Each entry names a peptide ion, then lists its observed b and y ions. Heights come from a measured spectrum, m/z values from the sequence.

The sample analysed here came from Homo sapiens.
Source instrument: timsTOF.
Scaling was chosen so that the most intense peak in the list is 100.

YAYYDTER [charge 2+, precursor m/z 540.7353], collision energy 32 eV
235.108	13	b2
304.162	5	y2
398.171	9	b3
405.209	7	y3
520.236	26	y4
683.299	86	y5
777.309	7	b6
846.363	100	y6
917.400	20	y7

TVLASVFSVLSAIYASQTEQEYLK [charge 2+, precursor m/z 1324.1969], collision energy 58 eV
423.260	74	y3
552.303	68	y4
571.345	52	b6
680.361	100	y5
718.413	24	b7
805.445	33	b8
809.404	64	y6
904.514	31	b9
910.452	30	y7
1017.598	21	b10
1038.510	20	y8
1104.630	35	b11
1125.542	18	y9
1196.579	24	y10
1288.751	22	b13
1359.643	22	y11
1472.727	39	y12
1522.852	28	b15
1630.796	34	y14

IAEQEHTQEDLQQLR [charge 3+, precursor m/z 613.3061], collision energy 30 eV
416.262	61	y3
469.222	11	b8²⁺
533.744	9	b9²⁺
544.320	13	y4
565.794	10	y9²⁺
571.272	12	b5
591.257	16	b10²⁺
634.323	14	y10²⁺
657.404	10	y5
698.844	17	y11²⁺
708.331	4	b6
711.828	11	b12²⁺
762.874	27	y12²⁺
772.431	11	y6
809.379	10	b7
827.395	39	y13²⁺
862.914	100	y14²⁺
901.474	16	y7
937.437	7	b8
1029.532	10	y8
1066.480	7	b9
1130.580	7	y9
1181.507	7	b10
1267.639	3	y10
1294.591	4	b11
1396.682	16	y11
1422.650	11	b12

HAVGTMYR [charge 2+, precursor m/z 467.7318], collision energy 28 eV
308.172	52	b3
466.241	80	b5
469.223	42	y3
570.270	36	y4
627.292	30	y5
726.360	100	y6
760.345	34	b7
797.397	57	y7

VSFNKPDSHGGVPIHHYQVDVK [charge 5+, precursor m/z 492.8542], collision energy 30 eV
246.181	36	y2
361.208	27	y3
438.217	20	b8²⁺
444.732	33	y7²⁺
448.219	24	b4
460.277	61	y4
506.746	32	b9²⁺
513.262	39	y8²⁺
563.767	100	b11²⁺
588.335	39	y5
613.302	40	b12²⁺
618.330	55	y10²⁺
667.864	25	y11²⁺
673.367	32	b6
696.375	33	y12²⁺
724.886	32	y13²⁺
751.398	18	y6
836.931	56	y15²⁺
855.429	35	b16²⁺
888.457	21	y7
894.445	20	y16²⁺
942.971	16	y17²⁺
1025.516	31	y8
1126.528	17	b11
1235.653	21	y10
1448.765	15	y13